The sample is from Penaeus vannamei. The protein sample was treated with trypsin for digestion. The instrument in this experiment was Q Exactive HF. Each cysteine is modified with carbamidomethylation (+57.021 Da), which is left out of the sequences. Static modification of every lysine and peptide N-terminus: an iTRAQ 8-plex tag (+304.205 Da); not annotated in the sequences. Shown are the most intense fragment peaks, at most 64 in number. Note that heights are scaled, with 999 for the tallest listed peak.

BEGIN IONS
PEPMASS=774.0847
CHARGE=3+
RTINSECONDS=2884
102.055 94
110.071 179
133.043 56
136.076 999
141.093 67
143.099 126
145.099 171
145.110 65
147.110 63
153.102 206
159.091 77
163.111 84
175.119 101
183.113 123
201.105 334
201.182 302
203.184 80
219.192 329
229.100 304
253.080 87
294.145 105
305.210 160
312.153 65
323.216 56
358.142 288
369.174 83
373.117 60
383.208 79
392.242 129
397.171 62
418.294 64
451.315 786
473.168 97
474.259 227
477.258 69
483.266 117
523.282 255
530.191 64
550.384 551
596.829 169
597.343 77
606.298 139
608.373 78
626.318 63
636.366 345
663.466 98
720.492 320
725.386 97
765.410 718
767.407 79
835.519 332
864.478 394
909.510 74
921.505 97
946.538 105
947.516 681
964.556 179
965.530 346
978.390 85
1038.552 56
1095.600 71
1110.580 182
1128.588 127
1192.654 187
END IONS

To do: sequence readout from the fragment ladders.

The uncharged mass of the precursor at m/z 774.0847 (3+) is 2319.232 Da.

y ions read from the C-terminal end; the starting point is water plus a proton (19.018):
y1 451.315: +432.297 = K(+304.21)
y2 550.384: +99.069 = V
y3 663.466: +113.082 = L/I
y4 720.492: +57.026 = G
y5 835.519: +115.027 = possibly D
y6 964.556: +129.037 = E
y7 1095.600: +131.044 = M
y8 1192.654: +97.054 = P
Gap from the last y ion to MH+: 1127.59 = a stretch that the mass alone does not identify

b-ion series, N-terminus onward, starting at 1.007 (a proton):
b1 392.242: +391.235 = S with the terminal +304.21
b2 523.282: +131.040 = M
b3 636.366: +113.084 = L/I
b4 765.410: +129.044 = E
b5 864.478: +99.068 = V
b6 965.530: +101.052 = T
b7 1128.588: +163.058 = Y

From these steps alone: SMLEVTYPME<115.027>GLVK. L = Leu or Ile.

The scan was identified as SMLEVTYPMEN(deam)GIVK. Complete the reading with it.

Gap 115.027 -> N(deam) (115.027)
Peptide mass: 2319.232 Da (calculated).

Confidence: 99%
Ion assignments:
  102.055 E immonium
  136.076 Y immonium
  201.105 internal PM-CO
  229.100 internal PM
  305.210 tag ion
  358.142 internal PME
  392.242 b1+
  451.315 y1+
  473.168 internal PMEN(deam)
  523.282 b2+
  530.191 internal PMEN(deam)G
  550.384 y2+
  596.829 y8++
  608.373 a3+
  636.366 b3+
  663.466 y3+
  720.492 y4+
  765.410 b4+
  835.519 y5+
  864.478 b5+
  946.538 y6-H2O+
  947.516 b6-H2O+
  964.556 y6+
  965.530 b6+
  1095.600 y7+
  1110.580 b7-H2O+
  1128.588 b7+
  1192.654 y8+